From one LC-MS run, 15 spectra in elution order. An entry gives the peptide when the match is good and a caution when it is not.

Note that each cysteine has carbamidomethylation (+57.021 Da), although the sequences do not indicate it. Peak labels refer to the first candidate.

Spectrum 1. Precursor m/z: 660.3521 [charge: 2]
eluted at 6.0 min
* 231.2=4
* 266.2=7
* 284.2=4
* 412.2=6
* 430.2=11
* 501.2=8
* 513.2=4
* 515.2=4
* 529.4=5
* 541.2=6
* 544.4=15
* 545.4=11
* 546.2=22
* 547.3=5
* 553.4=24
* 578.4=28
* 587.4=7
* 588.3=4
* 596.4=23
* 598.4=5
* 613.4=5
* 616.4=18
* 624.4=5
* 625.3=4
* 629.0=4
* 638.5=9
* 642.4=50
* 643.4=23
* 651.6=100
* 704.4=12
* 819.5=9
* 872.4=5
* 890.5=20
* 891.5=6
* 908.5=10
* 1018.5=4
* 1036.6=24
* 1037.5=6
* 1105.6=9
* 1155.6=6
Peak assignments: y2-H2O (266.2), b4 (430.2), y4 (541.2), y9-H2O 2+ (544.4), y9 2+ (553.4), b10-H2O 2+ (578.4), b10 2+ (587.4), b6-H2O (598.4), b6 (616.4), precursor-H2O 2+ (651.6), y5 (704.4), y6 (819.5), y7-H2O (872.4), y7 (890.5), b8 (908.5), b9 (1036.6), b9 isotope (1037.5), y9 (1105.6), b10-H2O (1155.6)
Match: TLSKADYEKHK (confident)
Calculated monoisotopic mass: 1318.6881 Da

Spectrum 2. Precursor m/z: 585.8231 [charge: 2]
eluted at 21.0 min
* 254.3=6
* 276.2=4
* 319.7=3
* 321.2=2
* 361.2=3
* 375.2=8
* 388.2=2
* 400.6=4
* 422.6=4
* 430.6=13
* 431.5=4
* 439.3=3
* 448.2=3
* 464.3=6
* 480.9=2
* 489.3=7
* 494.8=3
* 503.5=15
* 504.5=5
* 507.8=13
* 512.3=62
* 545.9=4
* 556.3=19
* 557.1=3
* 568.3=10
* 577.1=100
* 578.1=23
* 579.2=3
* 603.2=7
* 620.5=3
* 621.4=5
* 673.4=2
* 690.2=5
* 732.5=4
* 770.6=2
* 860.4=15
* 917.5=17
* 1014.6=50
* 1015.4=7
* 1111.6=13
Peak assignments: b2 (254.3), y2-H2O (276.2), b4 (464.3), b8 2+ (503.5), y8 2+ (507.8), precursor-H2O 2+ (577.1), b5 (620.5), b6-NH3 (732.5), b7-NH3 (860.4), y7 (917.5), y8 (1014.6)
Match: RPPLREQQF (confident)
Calculated monoisotopic mass: 1169.6305 Da

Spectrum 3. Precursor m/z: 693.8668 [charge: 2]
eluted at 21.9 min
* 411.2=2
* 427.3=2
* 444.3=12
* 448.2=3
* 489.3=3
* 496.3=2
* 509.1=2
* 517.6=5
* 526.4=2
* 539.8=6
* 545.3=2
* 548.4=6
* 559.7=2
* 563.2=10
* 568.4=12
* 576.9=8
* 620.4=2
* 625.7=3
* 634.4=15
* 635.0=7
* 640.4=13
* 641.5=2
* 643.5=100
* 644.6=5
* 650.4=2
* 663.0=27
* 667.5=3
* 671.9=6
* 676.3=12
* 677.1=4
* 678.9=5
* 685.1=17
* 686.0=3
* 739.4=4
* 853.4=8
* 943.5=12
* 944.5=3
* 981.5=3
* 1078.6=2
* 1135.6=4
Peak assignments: y4 (444.3), a6 (489.3), y11 2+ (548.4), y12 2+ (576.9), b13 2+ (634.4), y6-NH3 (640.4), y6-NH3 isotope (641.5), y13 2+ (650.4), precursor-H2O 2+ (685.1), y7-NH3 (739.4), y8-NH3 (853.4), b10 (943.5), b10 isotope (944.5), y10-NH3 (981.5), y11-NH3 (1078.6), y12-NH3 (1135.6)
Match: SFGPGANVGRPART (fairly confident)
Calculated monoisotopic mass: 1385.7164 Da
Organism: Homo sapiens

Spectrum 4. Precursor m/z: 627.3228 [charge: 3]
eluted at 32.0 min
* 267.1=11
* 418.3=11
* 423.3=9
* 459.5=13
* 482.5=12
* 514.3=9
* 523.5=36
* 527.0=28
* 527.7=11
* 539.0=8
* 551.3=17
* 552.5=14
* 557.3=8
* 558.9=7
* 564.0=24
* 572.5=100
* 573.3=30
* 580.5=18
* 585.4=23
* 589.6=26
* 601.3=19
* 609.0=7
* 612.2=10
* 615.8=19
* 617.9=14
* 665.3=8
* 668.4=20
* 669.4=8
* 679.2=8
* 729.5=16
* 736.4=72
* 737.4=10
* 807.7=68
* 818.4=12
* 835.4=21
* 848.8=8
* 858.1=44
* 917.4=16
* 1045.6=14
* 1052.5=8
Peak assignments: y2 (267.1), y7 2+ (418.3), y3 (423.3), b9 2+ (459.5), y8 2+ (482.5), b10-H2O 2+ (514.3), b10 2+ (523.5), y4 (551.3), b6-NH3 (557.3), b11-H2O 2+ (564.0), b16 3+ or b11 2+ (572.5), b12 2+ (601.3), b13 2+ (665.3), y5 (679.2), b14 2+ (729.5), y6 (736.4), y6 isotope (737.4), b15 2+ (807.7), b8 (818.4), y7 (835.4), b16-H2O 2+ (848.8), b16 2+ (858.1), b9 (917.4), b10 or y9-NH3 (1045.6)
Match: TIKSGSDEVQVGQQRTF (confident)
Calculated monoisotopic mass: 1878.9436 Da
Organism: Homo sapiens

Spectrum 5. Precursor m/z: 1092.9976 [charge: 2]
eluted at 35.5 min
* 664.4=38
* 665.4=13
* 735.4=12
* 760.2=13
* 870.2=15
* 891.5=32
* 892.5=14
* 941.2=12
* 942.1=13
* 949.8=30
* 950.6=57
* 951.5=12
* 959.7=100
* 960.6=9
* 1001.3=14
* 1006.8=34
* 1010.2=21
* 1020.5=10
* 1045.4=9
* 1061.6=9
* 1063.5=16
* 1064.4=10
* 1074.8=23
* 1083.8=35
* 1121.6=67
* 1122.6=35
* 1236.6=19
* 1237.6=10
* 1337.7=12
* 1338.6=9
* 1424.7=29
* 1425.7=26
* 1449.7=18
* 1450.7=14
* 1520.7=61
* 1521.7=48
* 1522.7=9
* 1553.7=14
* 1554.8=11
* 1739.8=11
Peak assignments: y6 (664.4), y6 isotope (665.4), y7 (735.4), b7 (760.2), y16 2+ (870.2), y8 (891.5), y8 isotope (892.5), y17-H2O 2+ (941.2), b18 2+ (959.7), y18 2+ (1006.8), b19 2+ (1010.2), y9 (1020.5), b10-H2O (1045.4), b10 (1063.5), b10 isotope (1064.4), precursor-H2O 2+ (1083.8), y10 (1121.6), y10 isotope (1122.6), y11 (1236.6), y11 isotope (1237.6), y12 (1337.7), y12 isotope (1338.6), y13 (1424.7), y13 isotope (1425.7), b13 (1449.7), b13 isotope (1450.7), b14 (1520.7), b14 isotope (1521.7), y14 (1553.7), y14 isotope (1554.8)
Match: ATLCGQESTDTERAPGKDTF as its M+1 isotope (confident)
Calculated monoisotopic mass: 2182.9801 Da
Organism: Homo sapiens

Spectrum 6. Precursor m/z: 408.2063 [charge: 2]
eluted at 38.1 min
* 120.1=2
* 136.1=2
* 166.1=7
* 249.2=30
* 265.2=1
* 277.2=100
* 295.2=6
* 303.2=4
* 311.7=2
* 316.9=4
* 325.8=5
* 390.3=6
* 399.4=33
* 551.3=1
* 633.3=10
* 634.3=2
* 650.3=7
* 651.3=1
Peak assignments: Imm-F (120.1), y1 (166.1), y4-H2O 2+ (249.2), y2 (265.2), b6 2+ (325.8), precursor-H2O 2+ (399.4), b5 (551.3), b6-NH3 (633.3), b6-NH3 isotope (634.3), b6 (650.3), b6 isotope (651.3)
Match: QDGHLVF (tentative)

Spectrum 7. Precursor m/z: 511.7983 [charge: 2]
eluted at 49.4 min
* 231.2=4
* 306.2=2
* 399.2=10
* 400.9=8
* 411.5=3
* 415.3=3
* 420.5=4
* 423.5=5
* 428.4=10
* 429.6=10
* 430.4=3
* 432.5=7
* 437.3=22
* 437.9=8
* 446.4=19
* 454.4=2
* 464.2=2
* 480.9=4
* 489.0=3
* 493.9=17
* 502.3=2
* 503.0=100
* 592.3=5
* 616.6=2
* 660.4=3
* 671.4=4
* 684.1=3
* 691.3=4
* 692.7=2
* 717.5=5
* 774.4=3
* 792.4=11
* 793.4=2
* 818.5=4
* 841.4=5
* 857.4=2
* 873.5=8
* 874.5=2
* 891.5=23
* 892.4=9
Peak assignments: y2 (231.2), b3 (306.2), y8-H2O 2+ (400.9), b9 2+ (446.4), b5 (464.2), precursor-H2O 2+ (503.0), b6 (592.3), y6 (660.4), b7 (691.3), y7 (717.5), b8-H2O (774.4), b8 (792.4), b8 isotope (793.4), y8 (818.5), y9-H2O (857.4), b9-H2O (873.5), b9 (891.5), b9 isotope (892.4)
Match: FGTGTKVTVL (confident)
Calculated monoisotopic mass: 1021.5808 Da

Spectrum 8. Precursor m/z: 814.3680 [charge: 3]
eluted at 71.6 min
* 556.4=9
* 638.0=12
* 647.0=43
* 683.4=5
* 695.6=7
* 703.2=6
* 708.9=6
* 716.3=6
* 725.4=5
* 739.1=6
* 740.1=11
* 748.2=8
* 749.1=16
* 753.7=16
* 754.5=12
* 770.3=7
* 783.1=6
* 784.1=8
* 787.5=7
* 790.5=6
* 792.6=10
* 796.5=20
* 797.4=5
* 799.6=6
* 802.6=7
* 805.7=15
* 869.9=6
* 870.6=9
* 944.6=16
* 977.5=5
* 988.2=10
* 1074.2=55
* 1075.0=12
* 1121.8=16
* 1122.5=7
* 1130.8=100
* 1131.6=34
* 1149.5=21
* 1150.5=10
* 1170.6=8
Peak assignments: b12-H2O 2+ (638.0), b12 2+ (647.0), b13 2+ (695.6), b7 (703.2), y7 (740.1), y14 2+ (784.1), y16 2+ (869.9), b18 2+ (944.6), b19 2+ (988.2), b21 2+ (1074.2), b22-H2O 2+ (1121.8), b22 2+ (1130.8), y11 (1149.5), y11 isotope (1150.5)
Match: SESGQN(deam)VTARNFPPSQDASGDLY (leaning); alternatively SESGQ(deam)NVTARNFPPSQDASGDLY (doubtful); alternatively SESGQNVTARN(deam)FPPSQDASGDLY (doubtful)
Localization is not certain.

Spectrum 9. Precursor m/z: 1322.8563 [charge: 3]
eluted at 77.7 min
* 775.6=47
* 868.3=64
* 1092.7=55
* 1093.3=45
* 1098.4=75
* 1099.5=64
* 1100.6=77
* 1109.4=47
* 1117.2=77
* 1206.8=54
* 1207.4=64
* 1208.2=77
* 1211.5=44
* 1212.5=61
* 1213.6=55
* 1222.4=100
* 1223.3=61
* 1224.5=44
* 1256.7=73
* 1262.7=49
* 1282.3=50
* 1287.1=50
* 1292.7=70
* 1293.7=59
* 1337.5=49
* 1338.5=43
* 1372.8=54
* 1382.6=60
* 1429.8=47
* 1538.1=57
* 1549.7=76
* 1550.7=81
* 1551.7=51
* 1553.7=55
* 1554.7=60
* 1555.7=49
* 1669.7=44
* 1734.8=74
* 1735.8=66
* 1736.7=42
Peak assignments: y19 2+ (1100.6), y9 (1212.5), y9 isotope (1213.6), b11 (1222.4), b11 isotope (1223.3), y11 (1382.6), y13 (1554.7), y13 isotope (1555.7), y14 (1669.7)
Match: NHNPDQADTDNNGEGDACAADIDGDGILNERDN(deam)CQY as its M+2 isotope (doubtful); alternatively NHNPDQADTDNN(deam)GEGDACAADIDGDGILNERDNCQY as its M+2 isotope (doubtful); alternatively NHNPDQADTDNNGEGDACAADIDGDGILN(deam)ERDNCQY as its M+2 isotope (doubtful)

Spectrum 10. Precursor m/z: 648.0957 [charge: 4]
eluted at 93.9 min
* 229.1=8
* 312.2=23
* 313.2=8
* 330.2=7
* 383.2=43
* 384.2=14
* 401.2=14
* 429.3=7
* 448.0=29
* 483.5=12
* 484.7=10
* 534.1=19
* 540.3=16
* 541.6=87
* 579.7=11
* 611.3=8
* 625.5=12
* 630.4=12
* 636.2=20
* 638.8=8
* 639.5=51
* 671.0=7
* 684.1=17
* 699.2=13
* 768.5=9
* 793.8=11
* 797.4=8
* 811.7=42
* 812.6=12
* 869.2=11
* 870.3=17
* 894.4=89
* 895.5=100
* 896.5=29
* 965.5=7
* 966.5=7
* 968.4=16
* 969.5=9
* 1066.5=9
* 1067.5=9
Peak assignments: b6 (540.3), y13 3+ (541.6), y14 3+ (579.7), y5 (611.3), y10 2+ (625.5), b13 2+ (671.0), y17 3+ (684.1), y11 2+ (699.2), y6 (797.4), y13 2+ (811.7), y14 2+ (869.2), b10 (968.4), b10 isotope (969.5)
Match: ARLAGAPSEDPQFPKVQWPPREL (fairly confident)
Calculated monoisotopic mass: 2588.3500 Da
Organism: Homo sapiens

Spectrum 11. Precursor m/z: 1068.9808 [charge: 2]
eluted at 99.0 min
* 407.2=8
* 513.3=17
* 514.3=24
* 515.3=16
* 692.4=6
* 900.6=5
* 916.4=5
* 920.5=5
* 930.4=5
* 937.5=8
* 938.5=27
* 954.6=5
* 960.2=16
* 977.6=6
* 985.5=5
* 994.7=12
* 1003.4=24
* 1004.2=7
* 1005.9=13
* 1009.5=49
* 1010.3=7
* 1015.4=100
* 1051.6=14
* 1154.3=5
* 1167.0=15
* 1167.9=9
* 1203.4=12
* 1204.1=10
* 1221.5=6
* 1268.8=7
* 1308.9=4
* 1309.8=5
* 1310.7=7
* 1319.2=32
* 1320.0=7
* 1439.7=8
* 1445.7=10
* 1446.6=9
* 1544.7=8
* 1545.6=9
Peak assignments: y7 (692.4), b9 (916.4), y12 (1221.5), b14 (1445.7), b14 isotope (1446.6), b15 (1544.7), b15 isotope (1545.6)
Match: NGEAIACAEGCQAIVDTGTSL (tentative)

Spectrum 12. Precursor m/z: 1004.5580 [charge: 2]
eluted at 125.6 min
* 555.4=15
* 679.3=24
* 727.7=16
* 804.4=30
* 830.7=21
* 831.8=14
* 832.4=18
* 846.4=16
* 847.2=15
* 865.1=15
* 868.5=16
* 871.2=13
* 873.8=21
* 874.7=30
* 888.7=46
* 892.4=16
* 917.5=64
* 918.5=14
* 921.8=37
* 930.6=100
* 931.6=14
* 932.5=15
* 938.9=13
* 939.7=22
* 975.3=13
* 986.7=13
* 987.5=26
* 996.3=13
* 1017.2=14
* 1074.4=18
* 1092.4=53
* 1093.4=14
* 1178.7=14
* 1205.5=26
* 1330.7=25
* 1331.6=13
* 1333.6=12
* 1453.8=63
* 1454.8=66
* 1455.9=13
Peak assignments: b6 (555.4), y13 2+ (727.7), y7 (830.7), y7 isotope (831.8), b17 2+ (888.7), b12 (1178.7), y13 (1453.8), y13 isotope (1454.8)
Match: VAVDGIPQGVLERNN(deam)VITL (tentative); alternatively VAVDGIPQGVLERN(deam)NVITL (tentative)
Localization is not certain.
Organism: Homo sapiens

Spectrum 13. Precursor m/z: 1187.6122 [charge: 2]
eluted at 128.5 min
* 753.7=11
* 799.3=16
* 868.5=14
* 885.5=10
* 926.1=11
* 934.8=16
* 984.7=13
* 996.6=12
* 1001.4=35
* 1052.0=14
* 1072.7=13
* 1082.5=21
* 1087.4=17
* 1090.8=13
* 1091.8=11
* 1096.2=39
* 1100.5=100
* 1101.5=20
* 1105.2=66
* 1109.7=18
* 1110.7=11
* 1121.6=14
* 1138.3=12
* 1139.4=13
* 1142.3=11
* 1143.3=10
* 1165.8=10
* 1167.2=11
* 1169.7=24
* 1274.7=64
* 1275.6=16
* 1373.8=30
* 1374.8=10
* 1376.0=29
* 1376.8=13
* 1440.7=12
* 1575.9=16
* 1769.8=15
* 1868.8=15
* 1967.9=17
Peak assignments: b8 (799.3), b9-H2O (868.5), b18 2+ (885.5), b20 2+ (984.7), b10 (1001.4), y20 2+ (1052.0), y10-H2O (1072.7), b11-H2O (1082.5), y10 (1090.8), y10 isotope (1091.8), b22-H2O 2+ (1096.2), b11 (1100.5), b11 isotope (1101.5), b22 2+ (1105.2), y12 (1274.7), y12 isotope (1275.6), y13 (1373.8), y13 isotope (1374.8), b15 (1440.7), y15 (1575.9), b18 (1769.8), b19 (1868.8), b20 (1967.9)
Match: TVASHTSDSDVPSGVTEVVVKLF (confident)
Calculated monoisotopic mass: 2373.2064 Da
Organism: Homo sapiens

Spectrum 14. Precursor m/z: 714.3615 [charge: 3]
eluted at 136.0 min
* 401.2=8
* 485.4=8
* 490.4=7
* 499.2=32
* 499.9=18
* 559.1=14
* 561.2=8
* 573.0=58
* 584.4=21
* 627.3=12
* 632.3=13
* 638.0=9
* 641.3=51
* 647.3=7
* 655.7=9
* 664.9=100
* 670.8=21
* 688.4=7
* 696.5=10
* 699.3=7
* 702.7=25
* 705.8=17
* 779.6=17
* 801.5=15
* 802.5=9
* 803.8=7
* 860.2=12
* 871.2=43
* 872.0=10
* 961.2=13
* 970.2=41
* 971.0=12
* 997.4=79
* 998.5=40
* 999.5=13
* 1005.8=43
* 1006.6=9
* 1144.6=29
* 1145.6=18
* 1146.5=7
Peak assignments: no assignments
Match: no peptide assigned

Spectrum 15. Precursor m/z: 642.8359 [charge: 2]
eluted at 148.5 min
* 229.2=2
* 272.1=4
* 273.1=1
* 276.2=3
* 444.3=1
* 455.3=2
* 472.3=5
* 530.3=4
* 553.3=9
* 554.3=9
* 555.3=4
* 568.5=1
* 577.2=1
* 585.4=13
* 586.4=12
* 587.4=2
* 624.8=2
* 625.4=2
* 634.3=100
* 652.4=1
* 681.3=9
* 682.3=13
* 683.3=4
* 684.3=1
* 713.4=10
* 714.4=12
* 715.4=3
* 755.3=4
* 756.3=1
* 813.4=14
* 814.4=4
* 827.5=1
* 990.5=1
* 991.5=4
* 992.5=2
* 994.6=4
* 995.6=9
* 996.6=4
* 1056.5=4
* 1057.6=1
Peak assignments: y2 (229.2), b4 (472.3), y5 (530.3), precursor-H2O 2+ (634.3), b7 (755.3), b7 isotope (756.3), y8 (813.4), y8 isotope (814.4), b10 (1056.5), b10 isotope (1057.6)
Match: NFPIPGEPGFPL (tentative); alternatively DDIGANLKPARD (doubtful)
More than one sequence is compatible with the scan.

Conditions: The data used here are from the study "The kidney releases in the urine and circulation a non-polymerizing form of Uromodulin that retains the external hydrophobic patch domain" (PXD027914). The sample material stems from Homo sapiens. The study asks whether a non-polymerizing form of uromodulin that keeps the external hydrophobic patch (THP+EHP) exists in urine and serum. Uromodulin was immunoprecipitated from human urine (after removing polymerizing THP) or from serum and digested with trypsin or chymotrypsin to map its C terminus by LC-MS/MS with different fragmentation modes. Recorded for this sample: method: Orbitrap Fusion Lumos, chymotrypsin digest, CID. Peptides were generated by digestion with chymotrypsin. Fragmentation was carried out by CID. Expect fragment mass errors of up to 0.5 m/z.